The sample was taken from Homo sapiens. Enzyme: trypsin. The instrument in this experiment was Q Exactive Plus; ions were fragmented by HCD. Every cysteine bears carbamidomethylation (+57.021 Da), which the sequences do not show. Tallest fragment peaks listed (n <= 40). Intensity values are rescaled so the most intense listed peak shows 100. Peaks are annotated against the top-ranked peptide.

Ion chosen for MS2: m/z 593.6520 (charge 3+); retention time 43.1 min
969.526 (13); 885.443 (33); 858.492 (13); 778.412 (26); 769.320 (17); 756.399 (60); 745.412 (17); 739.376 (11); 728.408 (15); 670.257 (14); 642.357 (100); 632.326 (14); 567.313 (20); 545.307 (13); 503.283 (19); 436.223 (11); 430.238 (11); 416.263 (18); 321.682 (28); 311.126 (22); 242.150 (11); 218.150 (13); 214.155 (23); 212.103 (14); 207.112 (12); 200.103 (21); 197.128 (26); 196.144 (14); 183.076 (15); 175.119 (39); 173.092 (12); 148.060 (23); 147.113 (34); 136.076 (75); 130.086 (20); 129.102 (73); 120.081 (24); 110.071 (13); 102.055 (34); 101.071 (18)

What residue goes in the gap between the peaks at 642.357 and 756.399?
A residue mass of 114.043, that of asparagine (N), matches the observed gap of 114.042.

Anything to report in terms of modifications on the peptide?
Nope.

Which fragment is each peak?
175.119  y1+
416.263  y3+
545.307  y4+
642.357  y5+
321.682  y5++
756.399  y6+
885.443  y7+
242.150  b2+
739.376  y6-NH3+
567.313  b5-NH3+
778.412  b7-NH3+
101.071  a1+
214.155  a2+
212.103  internal-PN
102.055  immonium E

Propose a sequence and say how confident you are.
QLVKDPNVENPEQIR
Reliability: high, 99%

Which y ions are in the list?
y1, y3, y4, y5, y6 and y7.

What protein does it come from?
Telomerase-binding protein EST1A (SMG6, Q86US8), residues 657 to 671.

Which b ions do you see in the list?
b2.